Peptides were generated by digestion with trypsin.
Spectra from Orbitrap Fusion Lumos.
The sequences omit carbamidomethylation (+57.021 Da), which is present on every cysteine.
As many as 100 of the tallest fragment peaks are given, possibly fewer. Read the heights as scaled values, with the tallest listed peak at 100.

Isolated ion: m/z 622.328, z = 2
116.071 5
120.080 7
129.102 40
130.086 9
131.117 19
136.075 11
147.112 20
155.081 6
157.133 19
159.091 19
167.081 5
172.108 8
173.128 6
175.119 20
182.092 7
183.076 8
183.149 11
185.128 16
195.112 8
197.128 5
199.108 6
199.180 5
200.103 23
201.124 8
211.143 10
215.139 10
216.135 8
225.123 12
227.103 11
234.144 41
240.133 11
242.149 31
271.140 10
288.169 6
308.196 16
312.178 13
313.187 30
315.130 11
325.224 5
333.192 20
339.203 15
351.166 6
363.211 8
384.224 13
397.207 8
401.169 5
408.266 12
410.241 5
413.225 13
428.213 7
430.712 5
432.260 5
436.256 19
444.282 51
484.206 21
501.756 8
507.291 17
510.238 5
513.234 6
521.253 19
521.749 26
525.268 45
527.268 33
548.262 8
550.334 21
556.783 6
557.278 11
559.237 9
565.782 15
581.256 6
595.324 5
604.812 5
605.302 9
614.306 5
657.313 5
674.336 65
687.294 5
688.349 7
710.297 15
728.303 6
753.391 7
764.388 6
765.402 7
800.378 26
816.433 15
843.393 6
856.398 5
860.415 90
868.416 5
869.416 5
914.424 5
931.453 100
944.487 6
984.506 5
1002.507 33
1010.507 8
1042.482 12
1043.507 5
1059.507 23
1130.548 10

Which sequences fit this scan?
LQADKEDPISK
Reliability: near certain, 99%
Alternative assignments: none

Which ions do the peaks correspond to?
y1-H2O (129.102) | y1-NH3 (130.086) | y1 (147.112) | y2-H2O (216.135) | b2-NH3 (225.123) | y2 (234.144) | b2 (242.149) | b3 (313.187) | int(QAD) (315.130) | b4 (428.213) | y4 (444.282) | y9²⁺ (501.756) | y10-H2O²⁺ (556.783) | y10-NH3²⁺ (557.278) | y10²⁺ (565.782) | y6 (688.349) | b7 (800.378) | y7 (816.433) | y9-H2O (984.506) | y9 (1002.507) | b9 (1010.507)

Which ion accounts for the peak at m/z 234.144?
Ion: y2. m/z: 234.144. Corresponds to the last 2 residues (SK), charge 1+.

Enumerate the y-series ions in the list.
y1, y2, y4, y6, y7, y9 and y10.